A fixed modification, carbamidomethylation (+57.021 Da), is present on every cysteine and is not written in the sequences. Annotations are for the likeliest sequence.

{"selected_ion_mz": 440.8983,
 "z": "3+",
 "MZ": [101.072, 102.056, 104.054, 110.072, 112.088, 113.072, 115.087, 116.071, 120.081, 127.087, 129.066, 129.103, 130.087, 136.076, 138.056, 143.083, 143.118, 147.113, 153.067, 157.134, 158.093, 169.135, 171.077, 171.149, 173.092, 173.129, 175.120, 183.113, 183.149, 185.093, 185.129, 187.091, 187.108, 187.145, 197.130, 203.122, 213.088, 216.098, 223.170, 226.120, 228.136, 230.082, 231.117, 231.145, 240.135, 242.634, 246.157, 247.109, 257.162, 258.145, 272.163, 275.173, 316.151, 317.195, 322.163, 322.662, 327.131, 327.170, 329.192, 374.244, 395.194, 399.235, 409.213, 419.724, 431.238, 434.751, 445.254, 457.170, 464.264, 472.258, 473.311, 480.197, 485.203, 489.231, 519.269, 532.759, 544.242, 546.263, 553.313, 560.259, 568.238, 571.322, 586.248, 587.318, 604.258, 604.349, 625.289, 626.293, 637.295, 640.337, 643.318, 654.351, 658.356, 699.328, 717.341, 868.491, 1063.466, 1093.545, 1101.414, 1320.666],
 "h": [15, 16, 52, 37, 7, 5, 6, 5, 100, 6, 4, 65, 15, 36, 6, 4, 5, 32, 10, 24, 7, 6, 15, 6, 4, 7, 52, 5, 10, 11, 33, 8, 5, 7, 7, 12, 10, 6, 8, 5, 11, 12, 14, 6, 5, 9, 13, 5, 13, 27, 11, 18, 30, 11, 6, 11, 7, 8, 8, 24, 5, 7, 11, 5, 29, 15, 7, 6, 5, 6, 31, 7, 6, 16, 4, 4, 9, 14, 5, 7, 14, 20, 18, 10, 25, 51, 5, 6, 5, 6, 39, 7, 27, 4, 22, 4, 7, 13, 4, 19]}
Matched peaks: 101.072: Imm-Q; 104.054: Imm-M; 129.103: y_1-H2O; 130.087: y_1-NH3; 147.113: y_1; 171.077: b_3-H2O 2+; 226.120: b_2-H2O; 257.162: y_2-H2O; 258.145: y_2-NH3; 275.173: y_2; 374.244: y_3; 473.311: y_4; 485.203: b_5-H2O; 586.248: b_6-H2O; 587.318: y_5-NH3; 604.258: b_6; 604.349: y_5; 699.328: b_7-H2O; 717.341: b_7
Best hit: KDDGSTIMVVQK
Match confidence: 99%
Molecular formula: C55H97N15O20S; Precursor error: -1.8 ppm; Backbone bonds with an ion: 6 of 11; Order not fixed by the main ion series: K1-T6

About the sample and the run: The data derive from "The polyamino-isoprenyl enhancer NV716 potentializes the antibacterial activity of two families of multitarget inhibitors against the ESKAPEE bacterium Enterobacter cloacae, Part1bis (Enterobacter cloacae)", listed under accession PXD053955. In terms of species, the sample is from Enterobacter cloacae. Conditions of this sample: strain: ATCC 23355; material: cell lysate; extract: streptavidin enrichment of click-labelled proteins. The sample was digested using trypsin. The peptides were measured on Q Exactive Plus. The software merged each recognised isotope cluster into one peak at charge 1.